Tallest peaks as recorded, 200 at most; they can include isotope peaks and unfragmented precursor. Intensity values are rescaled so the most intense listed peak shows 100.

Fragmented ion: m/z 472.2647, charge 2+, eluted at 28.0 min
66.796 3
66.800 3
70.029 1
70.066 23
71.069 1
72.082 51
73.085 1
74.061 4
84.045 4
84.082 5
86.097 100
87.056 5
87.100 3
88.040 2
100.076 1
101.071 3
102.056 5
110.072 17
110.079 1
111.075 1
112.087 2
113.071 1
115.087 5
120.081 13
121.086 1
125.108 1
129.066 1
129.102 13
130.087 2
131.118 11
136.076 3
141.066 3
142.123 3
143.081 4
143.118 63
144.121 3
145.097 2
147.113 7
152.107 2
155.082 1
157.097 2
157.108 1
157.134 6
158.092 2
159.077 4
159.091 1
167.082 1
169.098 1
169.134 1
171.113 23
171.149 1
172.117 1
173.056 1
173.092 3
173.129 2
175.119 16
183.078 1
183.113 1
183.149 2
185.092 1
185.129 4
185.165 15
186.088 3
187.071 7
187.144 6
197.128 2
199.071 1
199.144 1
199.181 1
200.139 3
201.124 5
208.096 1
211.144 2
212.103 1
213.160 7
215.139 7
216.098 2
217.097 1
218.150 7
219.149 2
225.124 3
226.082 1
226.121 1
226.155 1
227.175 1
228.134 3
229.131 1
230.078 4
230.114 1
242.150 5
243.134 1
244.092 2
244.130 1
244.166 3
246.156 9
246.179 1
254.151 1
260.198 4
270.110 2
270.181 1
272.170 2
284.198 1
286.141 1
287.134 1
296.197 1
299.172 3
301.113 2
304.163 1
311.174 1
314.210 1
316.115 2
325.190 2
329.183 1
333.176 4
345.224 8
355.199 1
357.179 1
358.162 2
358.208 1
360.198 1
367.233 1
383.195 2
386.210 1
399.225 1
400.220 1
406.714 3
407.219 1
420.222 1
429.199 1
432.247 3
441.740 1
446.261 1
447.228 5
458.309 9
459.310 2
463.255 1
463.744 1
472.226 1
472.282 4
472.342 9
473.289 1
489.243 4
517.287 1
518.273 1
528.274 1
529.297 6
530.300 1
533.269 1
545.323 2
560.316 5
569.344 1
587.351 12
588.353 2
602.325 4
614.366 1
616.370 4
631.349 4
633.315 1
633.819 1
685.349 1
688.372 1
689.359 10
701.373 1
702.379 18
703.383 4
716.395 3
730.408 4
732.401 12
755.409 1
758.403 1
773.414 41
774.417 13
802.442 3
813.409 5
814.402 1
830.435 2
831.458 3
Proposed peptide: AVGEELVAR 0.60; else LQDELVAR 0.35
The evidence is split between these peptides.
Observed mass: 942.515 Da
Peak identities, assuming the first:
* 72.08 = V immonium
* 73.09 = V immonium isotope
* 84.05 = E-H2O immonium
* 86.10 = L/I immonium
* 87.10 = L/I immonium isotope
* 102.06 = E immonium
* 112.09 = R-NH3 immonium
* 129.10 = VG-CO internal
* 143.12 = a2
* 144.12 = a2 isotope
* 157.10 = VG internal
* 157.11 = y1-H2O
* 158.09 = y1-NH3
* 159.08 = GE-CO internal
* 171.11 = b2
* 172.12 = b2 isotope
* 175.12 = y1
* 187.07 = GE internal
* 200.14 = a3
* 215.14 = EL-CO internal
* 225.12 = EL-H2O internal
* 228.13 = b3
* 229.13 = y2-NH3
* 243.13 = EL internal
* 246.16 = y2
* 284.20 = LVA internal
* 286.14 = VGE internal
* 316.12 = GEE internal
* 329.18 = a4
* 345.22 = y3
* 357.18 = b4
* 429.20 = GEEL internal
* 458.31 = y4
* 459.31 = y4 isotope
* 463.26 = prec-H2O^2
* 569.34 = y5-H2O
* 587.35 = y5
* 588.35 = y5 isotope
* 716.40 = y6
* 755.41 = y7-H2O
* 773.41 = y7
* 774.42 = y7 isotope
Likely co-fragmented peptide: LVTALGNTR, 2+, precursor 472.78. Ions: b2 213.16, b3 314.21, y4 447.23, y5 560.32, y6 631.35, y7 732.40

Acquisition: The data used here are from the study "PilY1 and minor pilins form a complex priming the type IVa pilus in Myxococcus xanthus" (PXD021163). The sample was prepared from Myxococcus xanthus DK 1622. Sample conditions: strain: DK1622 derivative. The peptides result from digestion with trypsin. The instrument used was Q Exactive.